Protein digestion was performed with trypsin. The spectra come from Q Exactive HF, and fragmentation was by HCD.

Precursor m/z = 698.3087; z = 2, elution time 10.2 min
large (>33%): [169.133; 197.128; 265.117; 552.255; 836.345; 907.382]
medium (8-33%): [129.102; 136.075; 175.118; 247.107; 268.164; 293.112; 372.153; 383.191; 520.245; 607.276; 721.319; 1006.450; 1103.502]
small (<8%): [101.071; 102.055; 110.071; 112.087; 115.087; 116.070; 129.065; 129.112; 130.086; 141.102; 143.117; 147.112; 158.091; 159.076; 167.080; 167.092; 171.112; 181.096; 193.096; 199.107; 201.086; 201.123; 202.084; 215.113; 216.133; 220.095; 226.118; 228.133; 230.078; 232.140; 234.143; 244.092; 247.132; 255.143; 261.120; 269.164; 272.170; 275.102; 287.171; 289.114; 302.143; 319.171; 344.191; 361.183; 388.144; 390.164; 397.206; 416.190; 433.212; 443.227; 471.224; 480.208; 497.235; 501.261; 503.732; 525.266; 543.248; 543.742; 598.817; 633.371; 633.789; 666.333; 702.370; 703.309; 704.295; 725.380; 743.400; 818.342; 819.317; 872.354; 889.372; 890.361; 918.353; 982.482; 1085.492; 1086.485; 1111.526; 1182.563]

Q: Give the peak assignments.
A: 175.12 y1 | 232.14 y2 | 319.17 y3 | 433.21 y4 | 520.25 y5 | 607.28 y6 | 721.32 y7 | 836.35 y8 | 907.38 y9 | 1006.45 y10 | 503.73 y10++ | 1103.50 y11 | 552.26 y11++ | 633.79 y12++ | 293.11 b2 | 390.16 b3 | 158.09 y1-NH3 | 215.11 y2-NH3 | 302.14 y3-NH3 | 416.19 y4-NH3 | 703.31 y7-H2O | 704.30 y7-NH3 | 818.34 y8-H2O | 819.32 y8-NH3 | 889.37 y9-H2O | 890.36 y9-NH3 | 1085.49 y11-H2O | 1086.49 y11-NH3 | 543.25 y11-H2O++ | 543.74 y11-NH3++ | 275.10 b2-H2O | 372.15 b3-H2O | 471.22 b4-H2O | 102.06 a1 | 265.12 a2 | 143.12 VA-CO internal | 169.13 PV-CO internal | 171.11 VA internal | 197.13 PV internal | 230.08 DN internal | 261.12 YP internal | 268.16 PVA internal | 289.11 NSS internal | 383.19 PVAD internal | 388.14 ADNS internal | 497.24 PVADN internal | 112.09 imm R-NH3 | 129.11 imm R | 136.08 imm Y

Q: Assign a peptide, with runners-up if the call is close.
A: EYPVADNSSNSGR
Chance of being right: 0.99

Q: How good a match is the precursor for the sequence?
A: theoretical_mz=698.3104; error=-2.4 ppm.

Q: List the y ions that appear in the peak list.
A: y1, y2, y3, y4, y5, y6, y7, y8, y9, y10, y11 and y12.

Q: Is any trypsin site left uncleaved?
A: There are none.

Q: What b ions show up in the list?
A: b2 and b3.